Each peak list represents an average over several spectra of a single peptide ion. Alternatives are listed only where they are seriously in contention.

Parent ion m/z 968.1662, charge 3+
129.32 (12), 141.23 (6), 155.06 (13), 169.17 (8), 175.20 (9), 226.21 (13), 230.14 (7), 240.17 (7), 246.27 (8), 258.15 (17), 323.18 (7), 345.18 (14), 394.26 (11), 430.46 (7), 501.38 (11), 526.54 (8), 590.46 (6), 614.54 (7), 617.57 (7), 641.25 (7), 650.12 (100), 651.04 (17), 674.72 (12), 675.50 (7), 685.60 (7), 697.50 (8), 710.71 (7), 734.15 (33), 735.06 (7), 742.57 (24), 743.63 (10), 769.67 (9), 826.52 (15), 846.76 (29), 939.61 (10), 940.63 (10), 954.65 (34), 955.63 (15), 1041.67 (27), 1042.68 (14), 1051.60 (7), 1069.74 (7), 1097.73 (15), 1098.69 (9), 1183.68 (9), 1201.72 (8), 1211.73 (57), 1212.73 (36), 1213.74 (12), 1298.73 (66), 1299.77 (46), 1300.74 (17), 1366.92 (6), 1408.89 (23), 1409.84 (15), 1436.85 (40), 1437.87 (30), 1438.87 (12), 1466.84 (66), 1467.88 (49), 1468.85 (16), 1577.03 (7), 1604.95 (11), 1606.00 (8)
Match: LRGALGEEISANPGAPAPC[Carbamidomethyl]SPDQLAAIAR, 0.99
Molecular formula: C123H204N38O41S; Calculated monoisotopic mass: 2901.4767 Da; Cleavages seen: 17 of 28
Peaks accounted for:
ion	m/z
y1	175.20
y2	246.27
y4	430.46
y5	501.38
y6	614.54
y12++	650.12
b14-H2O++	674.72
y13++	685.60
b7	697.50
y14++	734.15
y7	742.57
y7 isotope	743.63
y15++	769.67
b8	826.52
y17++	846.76
b9	939.61
y9	954.65
y9 isotope	955.63
y10	1041.67
y10 isotope	1042.68
a11	1069.74
b11	1097.73
b11 isotope	1098.69
y11-H2O	1183.68
b12	1211.73
b12 isotope	1212.73
y12	1298.73
y12 isotope	1299.77
a15	1408.89
b15	1436.85
b15 isotope	1437.87
y14	1466.84
y14 isotope	1467.88
b17	1604.95
b17 isotope	1606.00

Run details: Taxon: Zea mays. Peptide fragmentation: HCD. The fragment scans are low resolution (about ±0.5 m/z).